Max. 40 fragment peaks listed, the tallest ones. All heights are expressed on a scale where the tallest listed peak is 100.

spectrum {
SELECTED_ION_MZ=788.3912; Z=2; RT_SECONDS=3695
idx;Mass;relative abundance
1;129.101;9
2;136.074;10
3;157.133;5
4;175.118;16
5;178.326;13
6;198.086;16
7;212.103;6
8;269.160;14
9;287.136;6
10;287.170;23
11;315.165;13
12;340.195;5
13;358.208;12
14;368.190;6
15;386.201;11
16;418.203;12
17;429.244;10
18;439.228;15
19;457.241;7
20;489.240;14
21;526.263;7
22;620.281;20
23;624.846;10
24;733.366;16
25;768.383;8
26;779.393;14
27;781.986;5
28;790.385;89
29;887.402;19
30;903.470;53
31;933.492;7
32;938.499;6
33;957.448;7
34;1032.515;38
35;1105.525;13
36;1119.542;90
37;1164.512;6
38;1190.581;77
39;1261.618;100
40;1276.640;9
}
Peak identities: y1 175.118, y4 418.203, y5 489.240, y6 620.281, y7 733.366, y8 790.385, y9 903.470, y10 1032.515, y11 1119.542, y12 1190.581, y13 1261.618, b4 315.165, b5 386.201, b6 457.241, b3-H2O 198.086, b5-H2O 368.190, b6-H2O 439.228, b7-H2O 526.263, b9-H2O 768.383, b11-H2O 938.499, a4 287.170, a5 358.208, a6 429.244, p-H2O++ 779.393
Best hit: GTGVAASELGLMAGADR, very strong
Error: -2.8 ppm; Matched intensity: 82%; Cleavages seen: 11 of 16; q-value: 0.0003; Observed mass: 1574.768 Da; Order taken from the database: G1-V4, G14-D16

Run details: The study covers Yarrowia lipolytica and Rhodotorula toruloides. Sample details: strain: IFO0880; material: cells; method: label-free data-dependent acquisition, Orbitrap Fusion Lumos. Proteolysis was carried out with trypsin. Frag. method: HCD.